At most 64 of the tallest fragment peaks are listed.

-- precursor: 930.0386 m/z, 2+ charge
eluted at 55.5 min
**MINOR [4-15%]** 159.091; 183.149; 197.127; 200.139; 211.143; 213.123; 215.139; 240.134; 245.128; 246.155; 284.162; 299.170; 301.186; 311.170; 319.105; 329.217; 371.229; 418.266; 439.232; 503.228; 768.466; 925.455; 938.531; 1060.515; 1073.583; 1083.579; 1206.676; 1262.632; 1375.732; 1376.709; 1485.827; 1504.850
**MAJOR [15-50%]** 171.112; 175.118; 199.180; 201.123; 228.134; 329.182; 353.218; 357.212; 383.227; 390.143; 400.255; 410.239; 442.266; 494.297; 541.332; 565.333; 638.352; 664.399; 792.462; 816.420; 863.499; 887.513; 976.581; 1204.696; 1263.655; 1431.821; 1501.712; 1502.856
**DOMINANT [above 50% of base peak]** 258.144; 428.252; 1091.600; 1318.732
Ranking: {"SGLVALNLDLAQVATFVK": "secure, 99%"}
Modifications: none
Monoisotopic mass: 1858.0564 Da
Bond coverage: 12 of 17
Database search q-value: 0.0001
Measured neutral mass: 1858.063 Da
Order not shown by the fragments: S1-L3, T15-K18
Peaks accounted for:
- internal-GL, 171.112
- internal-LN-CO, 200.139
- internal-LN, 228.134
- b3-H2O, 240.134
- b3, 258.144
- internal-ALN, 299.170
- a4, 329.217
- b4, 357.212
- a5, 400.255
- b5-H2O, 410.239
- b5, 428.252
- y4, 494.297
- b6, 541.332
- y5, 565.333
- b7-NH3, 638.352
- y6, 664.399
- b8, 768.466
- y7, 792.462
- y8, 863.499
- y9, 976.581
- y10-H2O, 1073.583
- y10, 1091.600
- y11, 1204.696
- y12, 1318.732
- y13, 1431.821
- y14-NH3, 1485.827
- y14, 1502.856

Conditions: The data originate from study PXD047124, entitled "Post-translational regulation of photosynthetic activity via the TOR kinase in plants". The sample was taken from Nicotiana benthamiana. The sample: material: leaf; treatment: biotin labelling; time: 2 h; extract: streptavidin enrichment of biotinylated proteins. The proteins had been digested by trypsin. Data were collected with HCD fragmentation on Q Exactive.